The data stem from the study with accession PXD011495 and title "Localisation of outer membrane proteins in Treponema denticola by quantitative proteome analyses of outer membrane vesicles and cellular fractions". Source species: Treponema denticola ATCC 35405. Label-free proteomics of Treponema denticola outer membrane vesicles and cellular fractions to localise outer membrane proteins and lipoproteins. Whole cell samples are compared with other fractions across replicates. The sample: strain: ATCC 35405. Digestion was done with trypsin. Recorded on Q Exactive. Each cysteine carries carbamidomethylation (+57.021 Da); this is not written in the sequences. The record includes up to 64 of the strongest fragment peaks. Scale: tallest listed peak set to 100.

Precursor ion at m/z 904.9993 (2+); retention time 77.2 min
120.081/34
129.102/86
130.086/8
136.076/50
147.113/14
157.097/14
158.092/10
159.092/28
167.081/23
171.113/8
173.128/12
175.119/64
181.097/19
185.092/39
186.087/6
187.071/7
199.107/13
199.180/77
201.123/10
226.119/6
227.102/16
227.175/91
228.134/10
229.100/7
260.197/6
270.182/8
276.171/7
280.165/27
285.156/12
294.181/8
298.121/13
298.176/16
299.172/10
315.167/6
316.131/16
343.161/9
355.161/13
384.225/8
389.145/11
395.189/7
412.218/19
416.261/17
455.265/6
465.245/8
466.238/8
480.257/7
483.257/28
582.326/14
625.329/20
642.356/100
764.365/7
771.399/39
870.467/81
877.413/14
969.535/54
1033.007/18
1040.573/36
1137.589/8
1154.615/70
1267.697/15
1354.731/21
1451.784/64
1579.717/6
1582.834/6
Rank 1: ILMPSINAVVEPEQLR
Estimated confidence: 0.99
PTMs: none | Chemical formula: C80H137N21O24S | Mass error: -1.4 ppm | Intensity explained: 75% | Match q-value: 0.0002 | Protein's organism: Treponema denticola | Precursor neutral mass: 1807.984 Da
Peak assignments:
120.081/34 <?>
129.102/86 <?>
130.086/8 <?>
136.076/50 <?>
147.113/14 <?>
157.097/14 <int. PS-CO>
158.092/10 <y1-NH3>
159.092/28 <?>
167.081/23 <int. PS-H2O>
171.113/8 <int. AV>
173.128/12 <int. SI-CO>
175.119/64 <y1>
181.097/19 <?>
185.092/39 <int. PS>
186.087/6 <int. NA>
187.071/7 <?>
199.107/13 <int. EP-CO>
199.180/77 <a2>
201.123/10 <int. SI>
226.119/6 <?>
227.102/16 <int. EP>
227.175/91 <b2>
228.134/10 <int. IN>
229.100/7 <int. MP>
260.197/6 <?>
270.182/8 <int. AVV>
276.171/7 <?>
280.165/27 <int. PSI-H2O>
285.156/12 <int. NAV>
294.181/8 <?>
298.121/13 <int. MPS-H2O>
298.176/16 <int. PSI>
299.172/10 <int. INA>
315.167/6 <int. SIN>
316.131/16 <int. MPS>
343.161/9 <?>
355.161/13 <int. PEQ>
384.225/8 <int. NAVV>
389.145/11 <?>
395.189/7 <?>
412.218/19 <int. PSIN>
416.261/17 <y3>
455.265/6 <b4>
465.245/8 <?>
466.238/8 <?>
480.257/7 <?>
483.257/28 <int. PSINA>
582.326/14 <int. PSINAV>
625.329/20 <y5-NH3>
642.356/100 <y5>
764.365/7 <?>
771.399/39 <y6>
870.467/81 <y7>
877.413/14 <?>
969.535/54 <y8>
1033.007/18 <?>
1040.573/36 <y9>
1137.589/8 <y10-NH3>
1154.615/70 <y10>
1267.697/15 <y11>
1354.731/21 <y12>
1451.784/64 <y13>
1579.717/6 <?>
1582.834/6 <y14>